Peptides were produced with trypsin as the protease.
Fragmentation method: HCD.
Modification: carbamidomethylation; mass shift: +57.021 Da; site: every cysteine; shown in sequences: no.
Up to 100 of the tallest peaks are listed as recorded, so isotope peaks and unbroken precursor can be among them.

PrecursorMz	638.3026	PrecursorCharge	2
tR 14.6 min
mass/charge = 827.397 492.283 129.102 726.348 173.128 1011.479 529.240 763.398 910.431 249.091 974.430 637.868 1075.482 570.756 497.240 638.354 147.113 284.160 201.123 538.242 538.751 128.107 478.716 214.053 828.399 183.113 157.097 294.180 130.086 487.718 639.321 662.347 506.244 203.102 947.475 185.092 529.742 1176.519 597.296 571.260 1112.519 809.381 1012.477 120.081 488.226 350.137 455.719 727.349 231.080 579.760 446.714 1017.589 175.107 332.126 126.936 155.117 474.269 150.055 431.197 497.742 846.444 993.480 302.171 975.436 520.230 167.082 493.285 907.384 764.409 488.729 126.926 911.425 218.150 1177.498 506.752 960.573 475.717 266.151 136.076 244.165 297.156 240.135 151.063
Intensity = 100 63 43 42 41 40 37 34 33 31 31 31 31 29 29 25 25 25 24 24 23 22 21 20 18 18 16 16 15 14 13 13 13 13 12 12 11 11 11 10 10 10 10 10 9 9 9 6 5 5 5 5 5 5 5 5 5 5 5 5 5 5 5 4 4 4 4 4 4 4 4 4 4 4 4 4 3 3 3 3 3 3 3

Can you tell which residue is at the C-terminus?
That is lysine (K).

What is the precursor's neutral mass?
That works out to 1274.591 Da: (m/z − 1.00728) × 2.

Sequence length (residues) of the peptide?
The peptide is 11 residues long.

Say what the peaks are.
y7	827.397
y4	492.283
y1-H2O	129.102
y6	726.348
a2	173.128
y9-CH4SO	1011.479
y9-H2O++	529.240
y7-CH4SO	763.398
y8-CH4SO	910.431
internal TM(ox)	249.091
y8	974.430
y9	1075.482
y1	147.113
b3-H2O	284.160
b2	201.123
y9++	538.242
y8-H2O++	478.716
y7 M+1	828.399
b2-H2O	183.113
y2	294.180
y1-NH3	130.086
y8++	487.718
y6-CH4SO	662.347
y9-CH4SO++	506.244
internal TT	203.102
internal TT-H2O	185.092
y9-H2O++ M+1	529.742
y10	1176.519
y10-CH4SO	1112.519
y7-H2O	809.381
y9-CH4SO M+1	1012.477
immonium F	120.081
internal TTM(ox)	350.137
y8-CH4SO++	455.719
y6 M+1	727.349
internal TM(ox)-H2O	231.080
y10-H2O++	579.760
internal TT-CO	175.107
internal SM(ox)P	332.126
y4-H2O	474.269
b4-H2O	431.197
b3	302.171
y8 M+1	975.436
y4 M+1	493.285

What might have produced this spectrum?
{"VTTM(ox)TSM(ox)PTFK": "high, 99%"}